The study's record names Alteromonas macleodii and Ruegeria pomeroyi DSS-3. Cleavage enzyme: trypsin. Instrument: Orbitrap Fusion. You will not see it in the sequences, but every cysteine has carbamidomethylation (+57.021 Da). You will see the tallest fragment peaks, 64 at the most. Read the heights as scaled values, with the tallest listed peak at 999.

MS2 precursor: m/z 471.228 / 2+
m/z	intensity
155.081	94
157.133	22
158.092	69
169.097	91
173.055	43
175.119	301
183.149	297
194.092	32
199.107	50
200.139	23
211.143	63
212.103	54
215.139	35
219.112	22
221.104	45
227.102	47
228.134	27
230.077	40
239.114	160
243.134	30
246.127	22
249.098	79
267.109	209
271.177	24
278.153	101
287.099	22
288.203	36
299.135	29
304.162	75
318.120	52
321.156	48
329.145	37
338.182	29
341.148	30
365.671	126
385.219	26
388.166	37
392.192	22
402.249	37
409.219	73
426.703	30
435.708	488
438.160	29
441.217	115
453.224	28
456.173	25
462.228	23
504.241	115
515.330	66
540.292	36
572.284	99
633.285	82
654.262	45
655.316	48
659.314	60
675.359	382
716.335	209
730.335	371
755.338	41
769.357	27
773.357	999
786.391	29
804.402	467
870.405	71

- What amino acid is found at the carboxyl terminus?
  It is arginine (R).

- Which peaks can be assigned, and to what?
  175.119 y_1; 338.182 y_2; 409.219 y_3; 572.284 y_4; 659.314 y_5; 716.335 y_6; 773.357 y_7; 870.405 y_8; 435.708 y_8++; 169.097 b_2; 158.092 y_1-NH3; 321.156 y_2-NH3; 392.192 y_3-NH3; 426.703 y_8-H2O++; 155.081 int. PG; 212.103 int. PGG; 299.135 int. PGGS

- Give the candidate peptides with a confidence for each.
    APGGSYAYR 0.99
Looks chimeric with: DGNDVYMK/2 at m/z 471.21, with 173.055 b_2; 278.153 y_2; 287.099 b_3; 441.217 y_3; 655.316 y_5; 769.357 y_6